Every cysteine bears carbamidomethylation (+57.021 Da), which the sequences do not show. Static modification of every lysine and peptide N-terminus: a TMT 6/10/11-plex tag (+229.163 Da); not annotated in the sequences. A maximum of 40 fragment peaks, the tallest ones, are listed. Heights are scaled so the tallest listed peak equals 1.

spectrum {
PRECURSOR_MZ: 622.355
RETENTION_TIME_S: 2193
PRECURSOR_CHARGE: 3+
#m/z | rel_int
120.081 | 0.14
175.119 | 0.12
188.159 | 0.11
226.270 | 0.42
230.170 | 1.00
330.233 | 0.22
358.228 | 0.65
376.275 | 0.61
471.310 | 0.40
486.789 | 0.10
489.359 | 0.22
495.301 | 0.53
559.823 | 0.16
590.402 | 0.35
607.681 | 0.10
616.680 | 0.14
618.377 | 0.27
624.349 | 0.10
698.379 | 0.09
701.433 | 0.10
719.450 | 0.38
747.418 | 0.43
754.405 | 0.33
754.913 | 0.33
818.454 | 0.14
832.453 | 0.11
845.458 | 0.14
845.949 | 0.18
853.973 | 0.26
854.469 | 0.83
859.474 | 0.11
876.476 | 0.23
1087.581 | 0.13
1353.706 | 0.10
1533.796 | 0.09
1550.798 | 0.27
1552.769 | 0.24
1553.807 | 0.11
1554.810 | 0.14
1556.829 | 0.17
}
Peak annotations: imm F 120.08; cleaved tag 230.17; a1 330.23; b1 358.23; y1 376.28; b2 471.31; y6-NH3++ 486.79; y2 489.36; y6++ 495.30; y7++ 559.82; y3 590.40; precursor-NH3+++ 616.68; b3 618.38; y8++ 624.35; y4-H2O 701.43; y4 719.45; b4 747.42; y10++ 754.41; y10++ iso1 754.91; b5 876.48
Peptide call: QIFEENRETLK
P(correct): 99%
Runners-up: none close
Modifications: only the fixed ones | Elemental formula: C77[13C]8H139N19[15N]2O25 | Theoretical neutral mass: 1864.0460 Da | From protein: Transmembrane protein 208 (TMEM208, Q9BTX3) | Position in protein: 14-24 | Protein's organism: Homo sapiens

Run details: Derived from Homo sapiens. The sample: strain: SaOS-2; material: osteosarcoma cells; tmt mix: MST4 overexpression and empty vector control, three replicates each. Peptides were generated by digestion with trypsin. Fragmentation by HCD; spectra measured on Orbitrap Fusion.